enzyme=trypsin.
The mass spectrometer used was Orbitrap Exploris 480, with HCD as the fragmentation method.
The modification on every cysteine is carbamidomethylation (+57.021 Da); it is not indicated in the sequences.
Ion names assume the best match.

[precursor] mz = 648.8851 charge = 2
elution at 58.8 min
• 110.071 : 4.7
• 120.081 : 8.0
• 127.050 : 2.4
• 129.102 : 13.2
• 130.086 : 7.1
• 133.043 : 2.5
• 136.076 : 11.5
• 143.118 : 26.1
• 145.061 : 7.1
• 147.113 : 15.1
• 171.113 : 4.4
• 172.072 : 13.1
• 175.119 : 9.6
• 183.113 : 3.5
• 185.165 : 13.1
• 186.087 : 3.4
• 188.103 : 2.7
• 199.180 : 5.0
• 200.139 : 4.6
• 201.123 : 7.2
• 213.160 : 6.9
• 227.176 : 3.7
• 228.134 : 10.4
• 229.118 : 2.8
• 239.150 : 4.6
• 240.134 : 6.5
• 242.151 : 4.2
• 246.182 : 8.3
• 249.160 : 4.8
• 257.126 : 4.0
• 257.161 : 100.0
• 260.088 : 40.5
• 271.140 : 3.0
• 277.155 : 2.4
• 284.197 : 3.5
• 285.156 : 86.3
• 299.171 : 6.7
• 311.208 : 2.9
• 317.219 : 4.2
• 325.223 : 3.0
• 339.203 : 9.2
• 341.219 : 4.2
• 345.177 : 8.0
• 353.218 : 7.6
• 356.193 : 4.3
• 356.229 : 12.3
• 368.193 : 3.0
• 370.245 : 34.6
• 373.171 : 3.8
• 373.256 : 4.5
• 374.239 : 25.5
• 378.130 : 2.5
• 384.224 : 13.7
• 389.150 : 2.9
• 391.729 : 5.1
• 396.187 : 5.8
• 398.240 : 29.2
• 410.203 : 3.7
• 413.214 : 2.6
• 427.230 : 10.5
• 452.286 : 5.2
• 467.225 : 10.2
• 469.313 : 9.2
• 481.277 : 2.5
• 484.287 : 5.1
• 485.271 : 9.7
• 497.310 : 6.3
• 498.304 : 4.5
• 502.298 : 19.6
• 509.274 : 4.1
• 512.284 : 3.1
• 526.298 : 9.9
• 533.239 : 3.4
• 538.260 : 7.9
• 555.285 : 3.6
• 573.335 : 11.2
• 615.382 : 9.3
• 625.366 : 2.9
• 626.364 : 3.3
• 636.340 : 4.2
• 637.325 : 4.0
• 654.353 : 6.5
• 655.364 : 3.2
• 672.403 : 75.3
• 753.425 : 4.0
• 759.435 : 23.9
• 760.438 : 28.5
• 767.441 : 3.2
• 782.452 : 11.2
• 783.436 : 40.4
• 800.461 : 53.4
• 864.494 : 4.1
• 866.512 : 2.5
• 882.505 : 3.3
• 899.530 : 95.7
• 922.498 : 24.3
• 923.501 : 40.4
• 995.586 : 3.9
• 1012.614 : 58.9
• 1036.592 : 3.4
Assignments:
129.102	y1-H2O
130.086	y1-NH3
143.118	internal-GI-CO
147.113	y1
171.113	internal-GI
172.072	b3
185.165	internal-IV-CO
186.087	internal-QG
199.180	internal-II-CO
200.139	internal-VQ-CO
213.160	internal-IV
227.176	internal-II
228.134	internal-VQ
242.151	internal-LQ
246.182	y2
257.126	internal-QGA
257.161	a4
284.197	internal-GII
285.156	b4
299.171	internal-QGL
317.219	y3
341.219	internal-IVQ
356.193	internal-GLQG
356.229	y4-H2O
370.245	a5
374.239	y4
398.240	b5
427.230	internal-QGLQ
469.313	a6
485.271	y5-NH3
497.310	b6
502.298	y5
615.382	y6
625.366	b7
672.403	y7
783.436	y8-NH3
800.461	y8
882.505	y9-NH3
899.530	y9
995.586	y10-NH3
1012.614	y10
ID: GGGIIVQGLQGAVK [99%]
Elemental formula: C57H101N17O17 | Mass error: -0.4 ppm
Looks chimeric with: SGDIYSVAEVVR (2+), giving b2 145.061, y1 175.119, b3 260.088, b4 373.171, y3 373.256, y5 573.335, y7 759.435, y8 922.498